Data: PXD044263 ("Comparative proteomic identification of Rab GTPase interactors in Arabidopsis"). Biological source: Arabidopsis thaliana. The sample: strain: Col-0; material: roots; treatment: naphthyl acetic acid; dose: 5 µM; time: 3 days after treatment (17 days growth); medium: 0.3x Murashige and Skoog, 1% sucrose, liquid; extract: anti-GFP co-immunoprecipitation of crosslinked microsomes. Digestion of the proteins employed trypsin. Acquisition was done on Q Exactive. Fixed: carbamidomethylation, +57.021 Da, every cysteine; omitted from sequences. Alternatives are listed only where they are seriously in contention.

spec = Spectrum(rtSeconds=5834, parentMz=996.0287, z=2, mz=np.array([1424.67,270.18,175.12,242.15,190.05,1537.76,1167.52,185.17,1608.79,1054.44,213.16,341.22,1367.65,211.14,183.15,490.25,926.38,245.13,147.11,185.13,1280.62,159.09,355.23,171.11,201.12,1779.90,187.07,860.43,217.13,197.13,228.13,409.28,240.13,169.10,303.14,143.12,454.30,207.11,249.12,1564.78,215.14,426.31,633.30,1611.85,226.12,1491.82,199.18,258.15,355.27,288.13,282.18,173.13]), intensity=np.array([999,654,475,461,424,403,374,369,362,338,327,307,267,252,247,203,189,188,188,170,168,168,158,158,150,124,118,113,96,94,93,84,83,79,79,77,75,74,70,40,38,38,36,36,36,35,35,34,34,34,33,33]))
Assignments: {"143.12": "int(GL-CO)", "159.09": "Imm-W", "171.11": "int(GL)", "173.13": "int(SL-CO)", "175.12": "y1", "185.13": "int(LA)", "185.17": "a2", "201.12": "int(SL)", "213.16": "b2", "240.13": "int(LGS-H2O)", "242.15": "int(IQ)", "258.15": "int(LGS)", "270.18": "b3", "341.22": "int(VGLA)", "355.23": "int(LIQ)", "454.30": "b5", "490.25": "y3", "926.38": "y6", "1054.44": "y7", "1167.52": "y8", "1280.62": "y9", "1367.65": "y10", "1424.67": "y11", "1537.76": "y12", "1608.79": "y13"}
Peptide call: IVGLALGSLIQCFEWER - very strong, 99%
Elemental formula: C91H143N23O25S | Matched intensity: 72% | Neutral mass: 1990.043 Da